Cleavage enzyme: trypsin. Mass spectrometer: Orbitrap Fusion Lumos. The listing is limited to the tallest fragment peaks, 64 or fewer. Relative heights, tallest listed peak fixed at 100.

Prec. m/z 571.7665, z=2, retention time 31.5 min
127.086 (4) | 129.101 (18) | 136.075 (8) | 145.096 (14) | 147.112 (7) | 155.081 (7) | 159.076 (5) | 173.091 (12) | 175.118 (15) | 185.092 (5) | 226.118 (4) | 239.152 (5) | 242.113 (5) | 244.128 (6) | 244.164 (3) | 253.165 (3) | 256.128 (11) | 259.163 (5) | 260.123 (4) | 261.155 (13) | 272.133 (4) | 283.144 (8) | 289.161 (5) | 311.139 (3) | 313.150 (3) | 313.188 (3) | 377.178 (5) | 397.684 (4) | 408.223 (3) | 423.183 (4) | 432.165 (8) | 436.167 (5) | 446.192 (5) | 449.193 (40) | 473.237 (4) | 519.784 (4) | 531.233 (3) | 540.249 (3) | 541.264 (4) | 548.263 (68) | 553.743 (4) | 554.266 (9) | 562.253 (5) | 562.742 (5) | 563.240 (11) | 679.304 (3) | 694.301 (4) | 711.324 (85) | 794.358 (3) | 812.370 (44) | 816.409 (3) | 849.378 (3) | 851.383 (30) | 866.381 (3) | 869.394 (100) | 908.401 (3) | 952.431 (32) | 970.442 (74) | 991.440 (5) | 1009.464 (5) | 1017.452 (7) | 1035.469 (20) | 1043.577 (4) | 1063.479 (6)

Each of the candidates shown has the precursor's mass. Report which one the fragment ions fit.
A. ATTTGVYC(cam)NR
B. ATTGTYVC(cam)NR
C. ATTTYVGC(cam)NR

B.

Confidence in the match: 99%
Annotated peaks: 175.118 y1 | 289.161 y2 | 449.193 y3 | 548.263 y4 | 711.324 y5 | 812.370 y6 | 869.394 y7 | 970.442 y8 | 173.091 b2 | 272.133 y2-NH3 | 432.165 y3-NH3 | 531.233 y4-NH3 | 694.301 y5-NH3 | 794.358 y6-H2O | 397.684 y6-H2O++ | 851.383 y7-H2O | 952.431 y8-H2O | 155.081 b2-H2O | 256.128 b3-H2O | 313.150 b4-H2O | 145.096 a2 | 159.076 internal-TG | 242.113 internal-TTG-H2O | 260.123 internal-TTG | 136.075 immonium Y